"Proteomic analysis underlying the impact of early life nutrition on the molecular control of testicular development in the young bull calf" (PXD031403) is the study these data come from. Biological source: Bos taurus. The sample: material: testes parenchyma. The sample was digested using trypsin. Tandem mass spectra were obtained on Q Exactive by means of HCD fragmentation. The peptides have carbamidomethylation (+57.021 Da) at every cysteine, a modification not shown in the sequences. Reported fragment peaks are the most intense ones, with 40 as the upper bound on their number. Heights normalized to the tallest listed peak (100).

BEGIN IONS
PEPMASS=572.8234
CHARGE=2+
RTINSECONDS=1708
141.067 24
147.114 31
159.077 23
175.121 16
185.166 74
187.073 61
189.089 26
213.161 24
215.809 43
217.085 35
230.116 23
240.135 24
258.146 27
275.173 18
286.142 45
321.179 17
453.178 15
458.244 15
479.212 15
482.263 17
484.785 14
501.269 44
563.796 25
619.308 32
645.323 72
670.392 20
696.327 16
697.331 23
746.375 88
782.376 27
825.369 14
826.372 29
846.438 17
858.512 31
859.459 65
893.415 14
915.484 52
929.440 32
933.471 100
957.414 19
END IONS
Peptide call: SAQTIQQLQK
Chance of being right: 90%
Could also be: none in contention
Formula: C48H85N15O17
Calculated monoisotopic mass: 1143.6248 Da
Precursor mass error: +6.5 ppm
Share of listed intensity explained: 16%
Species: Bos taurus
Matched peaks: 141.067 [b2-H2O+], 147.114 [y1+], 159.077 [b2+], 258.146 [y2-NH3+], 275.173 [y2+], 484.785 [y8-H2O++], 501.269 [b5+], 858.512 [y7+]